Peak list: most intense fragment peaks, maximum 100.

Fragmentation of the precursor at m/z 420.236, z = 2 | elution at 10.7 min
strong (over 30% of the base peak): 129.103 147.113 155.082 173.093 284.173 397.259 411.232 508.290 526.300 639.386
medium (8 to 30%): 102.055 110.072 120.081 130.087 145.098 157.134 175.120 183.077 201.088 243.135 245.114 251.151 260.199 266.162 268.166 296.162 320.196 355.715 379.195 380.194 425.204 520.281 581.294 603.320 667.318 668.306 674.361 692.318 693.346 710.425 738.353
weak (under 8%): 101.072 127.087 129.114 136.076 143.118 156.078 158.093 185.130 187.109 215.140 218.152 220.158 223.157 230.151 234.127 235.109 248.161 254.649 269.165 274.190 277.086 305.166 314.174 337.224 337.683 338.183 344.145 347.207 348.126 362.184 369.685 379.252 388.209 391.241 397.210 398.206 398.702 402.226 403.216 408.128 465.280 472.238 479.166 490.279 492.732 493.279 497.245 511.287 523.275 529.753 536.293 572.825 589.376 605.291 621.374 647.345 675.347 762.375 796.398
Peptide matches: {"EAIELHK": "firm, 99%"}
Modified residues: none; Formula: C37H62N10O12; Share of listed intensity explained: 63%; Cleavages seen: 6 of 6; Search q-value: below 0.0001; From protein: High-affinity branched chain amino acid ABC transporter, periplasmic branched chain amino acid-binding protein (DVU_0547, Q72EN0); Organism: Nitratidesulfovibrio vulgaris; Observed mass: 838.457 Da; Residues the ladder does not order: none
Ions assigned: 147.113 (y1), 284.173 (y2), 397.259 (y3), 526.300 (y4), 639.386 (y5), 320.196 (y5²⁺), 710.425 (y6), 355.715 (y6²⁺), 201.088 (b2), 314.174 (b3), 129.103 (y1-H2O), 130.087 (y1-NH3), 266.162 (y2-H2O), 508.290 (y4-H2O), 254.649 (y4-H2O²⁺), 621.374 (y5-H2O), 183.077 (b2-H2O), 296.162 (b3-H2O), 425.204 (b4-H2O), 675.347 (b6-H2O), 102.055 (a1), 173.093 (a2), 411.232 (prec-H2O²⁺), 157.134 (int AI-CO), 185.130 (int AI), 215.140 (int IE-CO), 223.157 (int LH-CO), 243.135 (int IE), 251.151 (int LH), 362.184 (int ELH-H2O), 380.194 (int ELH), 493.279 (int IELH), 110.072 (H immonium)

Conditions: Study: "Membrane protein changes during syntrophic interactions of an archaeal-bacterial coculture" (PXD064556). Species listed for the study: Nitratidesulfovibrio vulgaris str. Hildenborough and Methanococcus maripaludis S2. Conditions of this sample: material: whole cells; medium: CCMA medium, anaerobic, 37 °C; time: stationary phase. Protease used: trypsin. Run on Orbitrap Exploris 480, fragmented with HCD.